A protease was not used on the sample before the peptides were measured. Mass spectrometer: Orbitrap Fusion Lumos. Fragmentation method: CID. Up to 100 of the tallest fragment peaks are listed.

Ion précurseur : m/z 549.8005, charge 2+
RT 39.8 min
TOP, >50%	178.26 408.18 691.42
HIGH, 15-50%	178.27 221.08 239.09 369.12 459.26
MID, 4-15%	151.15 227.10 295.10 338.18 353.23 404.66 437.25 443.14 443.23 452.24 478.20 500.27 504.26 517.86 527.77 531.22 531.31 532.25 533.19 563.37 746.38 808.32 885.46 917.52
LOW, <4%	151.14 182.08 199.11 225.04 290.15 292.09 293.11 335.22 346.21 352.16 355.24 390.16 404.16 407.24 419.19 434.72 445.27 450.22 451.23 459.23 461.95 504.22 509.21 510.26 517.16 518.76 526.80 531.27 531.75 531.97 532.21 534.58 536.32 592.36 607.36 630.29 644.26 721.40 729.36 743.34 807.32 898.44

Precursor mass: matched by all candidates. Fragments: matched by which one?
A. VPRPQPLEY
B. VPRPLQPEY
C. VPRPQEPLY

Result: B, VPRPLQPEY.

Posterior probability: 0.99
Annotated peaks: {"y1": 182.08, "y2-H2O": 293.11, "b3-H2O": 335.22, "b6²⁺": 346.21, "b3": 353.23, "y3-H2O": 390.16, "y3": 408.18, "b8²⁺": 459.26, "y8²⁺": 500.27, "b5": 563.37, "internal-PRPLQ": 592.36, "b6": 691.42, "y6": 746.38, "b8": 917.52}